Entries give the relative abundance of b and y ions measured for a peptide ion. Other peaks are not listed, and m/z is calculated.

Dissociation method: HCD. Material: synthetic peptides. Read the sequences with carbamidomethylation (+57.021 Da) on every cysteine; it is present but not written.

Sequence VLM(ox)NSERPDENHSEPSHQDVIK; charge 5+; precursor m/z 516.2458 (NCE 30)
147.113 ... 73.9 "y1+"
213.160 ... 60.5 "b2+"
260.197 ... 23.1 "y2+"
359.265 ... 16.1 "y3+"
360.195 ... 6.2 "b3+"
370.208 ... 24.4 "y6++"
413.725 ... 6.1 "y7++"
423.711 ... 4.3 "b7++"
426.214 ... 9.5 "y11+++"
462.251 ... 80.4 "y8++"
464.229 ... 17.4 "y12+++"
474.292 ... 14.5 "y4+"
507.243 ... 22.1 "y13+++"
552.242 ... 4.8 "b14+++"
570.288 ... 25.9 "y10++"
577.936 ... 5.7 "y15+++"
594.272 ... 6.0 "b10++"
602.351 ... 30.2 "y5+"
629.970 ... 5.9 "y16+++"
638.818 ... 13.1 "y11++"
672.984 ... 20.6 "y17+++"
695.839 ... 6.0 "y12++"
701.995 ... 44.4 "y18+++"
739.410 ... 13.1 "y6+"
740.009 ... 100.0 "y19+++"
789.021 ... 36.1 "y20+++"
826.442 ... 5.8 "y7+"
923.495 ... 37.9 "y8+"
1052.537 ... 6.6 "y9+"
1139.569 ... 7.3 "y10+"

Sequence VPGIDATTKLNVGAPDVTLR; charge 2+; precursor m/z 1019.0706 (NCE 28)
175.119 ... 13.3 "y1+"
488.319 ... 37.7 "y4+"
654.346 ... 10.9 "b7+"
700.399 ... 71.3 "y6+"
778.444 ... 17.6 "y15++"
828.457 ... 76.7 "y8+"
883.488 ... 36.0 "b9+"
921.010 ... 29.9 "y18++"
969.536 ... 100.0 "y19++"
996.572 ... 15.1 "b10+"
1041.569 ... 58.1 "y10+"
1154.653 ... 56.7 "y11+"
1209.684 ... 14.6 "b12+"
1282.748 ... 16.3 "y12+"
1337.742 ... 12.9 "b14+"
1555.880 ... 13.6 "y15+"

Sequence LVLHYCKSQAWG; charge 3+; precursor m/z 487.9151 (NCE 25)
213.160 ... 31.2 "b2+"
262.119 ... 22.1 "y2+"
326.244 ... 0.8 "b3+"
333.156 ... 3.0 "y3+"
463.303 ... 4.8 "b4+"
500.221 ... 0.9 "y8++"
501.266 ... 0.8 "b8++"
568.751 ... 28.1 "y9++"
600.813 ... 35.3 "b10++"
625.293 ... 100.0 "y10++"
674.827 ... 56.2 "y11++"
676.341 ... 3.7 "y6+"
693.853 ... 7.6 "b11++"
786.397 ... 6.0 "b6+"
836.372 ... 5.6 "y7+"
914.492 ... 3.1 "b7+"
999.435 ... 16.8 "y8+"

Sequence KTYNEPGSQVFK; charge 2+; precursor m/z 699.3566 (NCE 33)
147.113 ... 34.3 "y1+"
230.150 ... 13.4 "b2+"
294.181 ... 59.0 "y2+"
367.179 ... 1.2 "b6++"
381.711 ... 2.5 "y7++"
393.213 ... 3.7 "b3+"
395.690 ... 2.6 "b7++"
439.206 ... 3.7 "b8++"
503.235 ... 1.3 "b9++"
507.256 ... 3.5 "b4+"
521.308 ... 6.7 "y4+"
552.770 ... 1.3 "b10++"
608.340 ... 8.4 "y5+"
626.304 ... 0.5 "b11++"
635.309 ... 0.6 "y11++"
636.299 ... 22.3 "b5+"
665.362 ... 8.6 "y6+"
733.352 ... 1.5 "b6+"
762.414 ... 100.0 "y7+"
790.373 ... 5.4 "b7+"
877.405 ... 7.7 "b8+"
891.457 ... 10.4 "y8+"
1005.464 ... 32.2 "b9+"
1104.532 ... 11.9 "b10+"
1168.563 ... 21.0 "y10+"
1251.600 ... 5.1 "b11+"
1269.611 ... 17.2 "y11+"

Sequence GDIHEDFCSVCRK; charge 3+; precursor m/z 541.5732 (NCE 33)
147.113 ... 2.0 "y1+"
173.056 ... 5.8 "b2+"
232.126 ... 4.5 "y3++"
281.660 ... 10.0 "y4++"
303.214 ... 7.3 "y2+"
325.176 ... 12.1 "y5++"
334.138 ... 1.2 "b6++"
405.191 ... 19.6 "y6++"
407.672 ... 7.5 "b7++"
423.199 ... 15.9 "b4+"
463.245 ... 69.3 "y3+"
478.726 ... 29.2 "y7++"
536.239 ... 15.5 "y8++"
552.241 ... 13.2 "b5+"
562.313 ... 43.8 "y4+"
600.760 ... 45.6 "y9++"
649.345 ... 100.0 "y5+"
667.268 ... 43.2 "b6+"
669.290 ... 90.7 "y10++"
725.832 ... 6.9 "y11++"
809.376 ... 27.5 "y6+"
814.337 ... 33.9 "b7+"
956.444 ... 7.5 "y7+"
974.367 ... 3.9 "b8+"
1061.399 ... 4.2 "b9+"
1071.471 ... 9.2 "y8+"
1200.514 ... 6.6 "y9+"

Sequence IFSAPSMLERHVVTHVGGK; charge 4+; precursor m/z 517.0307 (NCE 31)
131.081 ... 21.4 "y3++"
147.113 ... 5.0 "y1+"
204.134 ... 2.2 "y2+"
261.156 ... 26.2 "y3+"
261.160 ... 26.2 "b2+"
348.192 ... 2.6 "b3+"
349.203 ... 0.9 "y7++"
360.224 ... 10.8 "y4+"
398.737 ... 0.7 "y8++"
467.267 ... 0.8 "y9++"
497.283 ... 5.7 "y5+"
545.317 ... 5.7 "y10++"
549.631 ... 100.0 "y15+++"
566.795 ... 0.8 "b10++"
569.300 ... 2.5 "b15+++"
573.310 ... 11.0 "y16+++"
598.331 ... 13.0 "y6+"
602.321 ... 6.5 "y17+++"
602.322 ... 6.5 "b16+++"
603.314 ... 2.1 "b6+"
609.839 ... 6.1 "y11++"
635.324 ... 3.3 "b11++"
651.344 ... 2.1 "y18+++"
666.381 ... 13.4 "y12++"
697.399 ... 12.8 "y7+"
731.901 ... 16.6 "y13++"
775.417 ... 38.6 "y14++"
796.468 ... 2.8 "y8+"
823.943 ... 64.0 "y15++"
853.446 ... 1.0 "b15++"
859.462 ... 10.0 "y16++"
902.978 ... 9.6 "y17++"
902.980 ... 9.6 "b16++"
933.526 ... 2.3 "y9+"
1132.582 ... 1.2 "b10+"